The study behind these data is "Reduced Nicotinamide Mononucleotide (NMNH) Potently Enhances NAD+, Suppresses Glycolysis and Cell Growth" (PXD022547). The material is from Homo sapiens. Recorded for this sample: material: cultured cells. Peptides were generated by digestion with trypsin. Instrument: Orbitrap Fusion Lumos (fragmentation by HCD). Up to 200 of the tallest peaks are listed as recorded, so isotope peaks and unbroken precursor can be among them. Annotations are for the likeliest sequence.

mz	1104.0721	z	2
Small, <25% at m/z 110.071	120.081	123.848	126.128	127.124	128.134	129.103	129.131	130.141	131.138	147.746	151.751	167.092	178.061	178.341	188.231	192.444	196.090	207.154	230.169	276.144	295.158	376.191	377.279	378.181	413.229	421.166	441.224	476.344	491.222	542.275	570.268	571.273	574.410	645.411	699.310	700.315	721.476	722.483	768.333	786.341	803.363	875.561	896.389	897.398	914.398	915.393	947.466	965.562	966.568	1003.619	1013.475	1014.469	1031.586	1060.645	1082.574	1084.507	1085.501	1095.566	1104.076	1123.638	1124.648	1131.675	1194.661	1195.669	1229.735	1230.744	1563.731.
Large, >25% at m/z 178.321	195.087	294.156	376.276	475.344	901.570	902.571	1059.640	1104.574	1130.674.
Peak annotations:
110.071  imm. H
120.081  imm. F
126.128  tag reporter
127.124  tag reporter
128.134  tag reporter
129.131  tag reporter
130.141  tag reporter
131.138  tag reporter
167.092  a2
195.087  b2
196.090  b2 isotope
230.169  tag ion
276.144  b3-H2O
294.156  b3
295.158  b3 isotope
376.276  y1
377.279  y1 isotope
413.229  a4
441.224  b4
475.344  y2
476.344  y2 isotope
542.275  a5
570.268  b5
571.273  b5 isotope
574.410  y3
699.310  b6
700.315  b6 isotope
721.476  y4
722.483  y4 isotope
768.333  b7-H2O
786.341  b7
896.389  b8-H2O
897.398  b8-H2O isotope
901.570  y6-CH4SO
902.571  y6-CH4SO isotope
914.398  b8
915.393  b8 isotope
965.562  y6
966.568  y6 isotope
1013.475  b9
1059.640  y8-CH4SO
1060.645  y8-CH4SO isotope
1084.507  b10
1085.501  b10 isotope
1095.566  p-NH3^2
1104.076  p^2
1123.638  y8
1124.648  y8 isotope
1130.674  y9-CH4SO
1131.675  y9-CH4SO isotope
1194.661  y9
1195.669  y9 isotope
Proposed sequence: GHVFEESQVAGTPM[Oxidation]FVVK[TMT6plex] 0.98
PTMs: oxidation on M14 and a TMT 6/10/11-plex tag on K18
Chemical formula: C97[13C]4H156N23[15N]O29S
Calculated monoisotopic mass: 2206.1295 Da
Error: +0.1 ppm
Matched intensity: 75%